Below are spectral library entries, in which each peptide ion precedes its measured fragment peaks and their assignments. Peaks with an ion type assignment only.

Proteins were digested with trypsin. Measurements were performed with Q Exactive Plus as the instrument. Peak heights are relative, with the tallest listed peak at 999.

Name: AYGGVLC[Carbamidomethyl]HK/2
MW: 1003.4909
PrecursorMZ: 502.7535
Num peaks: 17
72.081 270 imm(V)
84.081 253 imm(K-NH3)
86.097 556 imm(L/I)
110.072 144 imm(H)
129.102 556 y1-H2O
130.086 132 y1-NH3
133.043 97 imm(C(cam))
136.076 539 imm(Y)
147.113 221 y1
207.113 999 a2
235.107 189 b2
284.172 106 y2
385.704 86 y7++
467.236 118 y8++
557.286 146 y4
713.375 130 y6
770.398 530 y7
Confidence in the match: confident

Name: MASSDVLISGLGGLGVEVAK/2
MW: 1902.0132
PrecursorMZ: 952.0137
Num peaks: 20
147.113 52 y1
203.084 57 b2
218.149 107 y2
317.217 47 y3
446.259 134 y4
474.162 98 b5-H2O
492.174 201 b5
591.240 171 b6
602.353 231 y6
686.324 51 b7-H2O
704.329 273 b7
772.451 120 y8
829.477 399 y9
904.453 57 b9
942.555 112 y10
999.579 494 y11
1086.615 999 y12
1199.699 543 y13
1312.785 389 y14
1411.840 108 y15
Confidence in the match: confident